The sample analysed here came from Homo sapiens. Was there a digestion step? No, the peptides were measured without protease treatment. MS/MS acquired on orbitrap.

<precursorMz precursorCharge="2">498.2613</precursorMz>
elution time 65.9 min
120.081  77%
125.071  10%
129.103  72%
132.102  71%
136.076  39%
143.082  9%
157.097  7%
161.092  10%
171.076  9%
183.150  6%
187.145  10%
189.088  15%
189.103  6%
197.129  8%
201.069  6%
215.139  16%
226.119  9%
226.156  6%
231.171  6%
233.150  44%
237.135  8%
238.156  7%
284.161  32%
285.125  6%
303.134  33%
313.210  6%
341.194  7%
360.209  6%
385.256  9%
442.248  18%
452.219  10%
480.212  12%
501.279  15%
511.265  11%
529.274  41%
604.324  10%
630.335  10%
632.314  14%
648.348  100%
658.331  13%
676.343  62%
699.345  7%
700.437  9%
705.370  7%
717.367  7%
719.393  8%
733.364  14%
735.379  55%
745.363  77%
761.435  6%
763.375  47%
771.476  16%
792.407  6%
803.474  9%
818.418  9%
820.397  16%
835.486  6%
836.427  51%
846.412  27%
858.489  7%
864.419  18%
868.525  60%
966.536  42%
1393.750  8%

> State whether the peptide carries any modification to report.
No modification to report.

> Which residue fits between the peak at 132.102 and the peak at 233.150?
Spacing 101.048 -> threonine (T), residue mass 101.048.

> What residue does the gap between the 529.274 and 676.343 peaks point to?
A gap of 147.069 fits phenylalanine (F), residue mass 147.068.

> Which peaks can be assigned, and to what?
132.102 (y(1)), 233.150 (y(2)), 341.194 (b(3)), 529.274 (b(5)), 676.343 (b(6)), 763.375 (b(7)), 864.419 (b(8)), 215.139 (y(2)-H2O), 511.265 (b(5)-H2O), 658.331 (b(6)-H2O), 745.363 (b(7)-H2O), 846.412 (b(8)-H2O), 157.097 (a(2)), 501.279 (a(5)), 648.348 (a(6)), 735.379 (a(7)), 836.427 (a(8)), 120.081 (imm F)

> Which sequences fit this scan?
SPRSTFSTL
Estimated confidence: 99%
Alternative assignments: none found

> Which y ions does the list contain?
y1 and y2.

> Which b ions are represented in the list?
b3, b5, b6, b7 and b8.